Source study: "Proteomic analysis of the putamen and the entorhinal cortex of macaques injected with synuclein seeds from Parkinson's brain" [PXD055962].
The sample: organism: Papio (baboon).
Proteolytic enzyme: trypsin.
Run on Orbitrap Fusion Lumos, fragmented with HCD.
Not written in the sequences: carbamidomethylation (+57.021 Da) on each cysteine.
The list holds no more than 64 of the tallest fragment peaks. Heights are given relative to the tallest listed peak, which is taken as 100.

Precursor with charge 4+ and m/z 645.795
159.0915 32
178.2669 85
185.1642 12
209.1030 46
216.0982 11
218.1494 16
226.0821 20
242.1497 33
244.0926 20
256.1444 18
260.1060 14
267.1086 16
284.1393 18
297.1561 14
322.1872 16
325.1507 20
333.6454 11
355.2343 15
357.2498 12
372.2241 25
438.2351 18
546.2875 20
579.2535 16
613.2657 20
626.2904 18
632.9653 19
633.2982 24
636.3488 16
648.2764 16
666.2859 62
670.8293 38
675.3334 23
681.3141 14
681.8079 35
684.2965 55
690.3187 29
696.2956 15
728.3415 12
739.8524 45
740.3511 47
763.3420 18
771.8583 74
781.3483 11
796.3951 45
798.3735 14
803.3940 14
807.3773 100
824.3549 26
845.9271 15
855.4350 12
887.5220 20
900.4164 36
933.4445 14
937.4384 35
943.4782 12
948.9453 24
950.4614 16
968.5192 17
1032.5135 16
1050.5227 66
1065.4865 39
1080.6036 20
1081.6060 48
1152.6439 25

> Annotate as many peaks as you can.
* 159.0915 = immonium W
* 216.0982 = QS internal
* 256.1444 = PW-CO internal
* 267.1086 = b2
* 284.1393 = PW internal
* 333.6454 = b6-H2O++
* 372.2241 = y3
* 546.2875 = y5
* 579.2535 = b5-H2O
* 632.9653 = y16+++
* 633.2982 = y16+++ iso1
* 666.2859 = b6-H2O
* 670.8293 = y11++
* 675.3334 = y6
* 684.2965 = b6
* 728.3415 = y12++
* 763.3420 = b7-H2O
* 771.8583 = y13++
* 781.3483 = b7
* 798.3735 = y14-H2O++
* 803.3940 = y7
* 807.3773 = y14++
* 900.4164 = y15++
* 948.9453 = y16++
* 950.4614 = y8
* 1065.4865 = y9

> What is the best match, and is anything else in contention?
{"EHTTQSPWASDFKDFQESSPQK": "confident, 99%"}

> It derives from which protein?
Microtubule-associated protein 1A (Predicted) (MAP1A, A9X1B4, Papio anubis), residues 1759 to 1780.